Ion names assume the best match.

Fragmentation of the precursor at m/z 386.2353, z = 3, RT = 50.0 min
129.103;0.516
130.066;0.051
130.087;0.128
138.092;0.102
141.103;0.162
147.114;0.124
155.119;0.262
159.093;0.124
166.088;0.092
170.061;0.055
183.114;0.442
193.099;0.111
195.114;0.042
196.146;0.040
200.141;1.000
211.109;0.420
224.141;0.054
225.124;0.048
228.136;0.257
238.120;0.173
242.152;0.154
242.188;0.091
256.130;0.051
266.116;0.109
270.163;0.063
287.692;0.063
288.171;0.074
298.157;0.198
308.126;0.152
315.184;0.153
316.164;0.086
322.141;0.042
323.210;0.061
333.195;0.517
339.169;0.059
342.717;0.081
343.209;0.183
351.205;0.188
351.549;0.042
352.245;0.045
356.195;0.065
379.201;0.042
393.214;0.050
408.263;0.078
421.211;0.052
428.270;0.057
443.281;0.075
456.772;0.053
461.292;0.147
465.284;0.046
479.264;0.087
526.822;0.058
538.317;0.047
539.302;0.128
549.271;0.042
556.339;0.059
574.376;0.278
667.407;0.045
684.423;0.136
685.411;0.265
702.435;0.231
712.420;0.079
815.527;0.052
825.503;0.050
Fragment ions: 129.103 is y1-18, 130.087 is y1-17, 147.114 is y1, 159.093 is Imm-W, 200.141 is a2, 211.109 is b2-17, 228.136 is b2, 242.152 is internal IQ, 242.188 is internal LK, 287.692 is y4(2+), 315.184 is y2-18, 316.164 is y2-17, 333.195 is y2, 343.209 is y5-17(2+), 356.195 is internal NIQ, 408.263 is y6(2+), 428.270 is internal LKW, 443.281 is y3-18, 456.772 is y7-17(2+), 461.292 is y3, 465.284 is y7(2+), 574.376 is y4, 685.411 is y5-17, 702.435 is y5, 815.527 is y6
Putative IDs:
  NLNIQLKWK	very high
Modifications: none | Precursor error: +6.6 ppm | Intensity explained: 58% | Bonds covered: 7 of 8 | Protein match: GPI-anchor transamidase component PIGT (PIGT, Q969N2) | Position in protein: 331-339 | Taxon: Homo sapiens | Precursor neutral mass: 1155.684 Da | Order not shown by the fragments: N1-L2

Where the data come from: Organism: Homo sapiens. Digestion protease: trypsin. Acquired with HCD fragmentation.